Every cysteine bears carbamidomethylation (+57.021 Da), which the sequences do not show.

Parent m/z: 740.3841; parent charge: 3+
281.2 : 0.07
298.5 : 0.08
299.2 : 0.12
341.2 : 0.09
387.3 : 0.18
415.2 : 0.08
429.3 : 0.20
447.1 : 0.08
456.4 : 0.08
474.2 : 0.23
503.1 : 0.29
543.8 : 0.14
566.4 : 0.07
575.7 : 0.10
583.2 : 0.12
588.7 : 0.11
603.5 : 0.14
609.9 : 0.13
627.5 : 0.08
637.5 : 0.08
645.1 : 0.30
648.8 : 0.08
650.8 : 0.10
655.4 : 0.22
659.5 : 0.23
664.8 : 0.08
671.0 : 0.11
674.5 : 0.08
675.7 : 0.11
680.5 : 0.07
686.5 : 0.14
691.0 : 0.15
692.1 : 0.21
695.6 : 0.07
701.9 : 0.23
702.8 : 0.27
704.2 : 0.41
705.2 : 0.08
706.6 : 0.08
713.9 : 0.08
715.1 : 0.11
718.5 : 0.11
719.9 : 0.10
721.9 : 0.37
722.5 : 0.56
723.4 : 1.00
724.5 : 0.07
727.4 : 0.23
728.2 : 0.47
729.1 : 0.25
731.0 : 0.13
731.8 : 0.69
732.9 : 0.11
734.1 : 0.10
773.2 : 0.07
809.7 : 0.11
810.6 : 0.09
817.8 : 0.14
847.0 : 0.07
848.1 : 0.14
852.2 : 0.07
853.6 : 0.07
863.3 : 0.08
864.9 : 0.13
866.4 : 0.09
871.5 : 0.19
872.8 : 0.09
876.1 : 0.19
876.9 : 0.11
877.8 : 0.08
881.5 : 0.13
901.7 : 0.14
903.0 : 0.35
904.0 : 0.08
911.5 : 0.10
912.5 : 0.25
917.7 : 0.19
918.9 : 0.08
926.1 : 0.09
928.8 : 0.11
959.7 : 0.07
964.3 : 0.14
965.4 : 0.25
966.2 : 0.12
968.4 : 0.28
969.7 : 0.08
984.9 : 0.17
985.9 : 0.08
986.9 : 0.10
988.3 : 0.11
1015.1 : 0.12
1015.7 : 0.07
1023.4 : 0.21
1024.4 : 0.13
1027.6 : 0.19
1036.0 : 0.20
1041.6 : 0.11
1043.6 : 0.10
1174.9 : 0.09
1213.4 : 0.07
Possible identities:
1. NGLLTSDAVLTVDSETESIVR (99%)
Modifications: none
Calculated monoisotopic mass: 2218.1329 Da
Error: -1.1 ppm
Cleavages seen: 7 of 20
From protein: Peroxidase (SELMODRAFT_272010, D8SYY2)
Taxon: Selaginella moellendorffii
Residues the ladder does not order: N1-L4, T5-S6, D7-V9, L10-E15, I19-R21
Labelled peaks:
y3+ 387.3
y4+ 474.2
y5+ 603.5
y6+ 704.2
y15++ 817.8
y17++ 911.5
b9+ 871.5
y16-H2O++ 852.2
y19-H2O++ 1015.7
y6+ M+1 705.2

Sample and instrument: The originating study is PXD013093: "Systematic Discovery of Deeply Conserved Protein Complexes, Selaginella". The biological source of the sample is Selaginella moellendorffii. Recorded for this sample: run type: fraction series; material: green tissue; extract: native protein extract, size exclusion chromatography; fraction: SEC fraction 33. Proteins were cut into peptides with trypsin. The peptides were measured on Orbitrap Fusion Lumos. The fragment scans are low resolution (about ±0.5 m/z).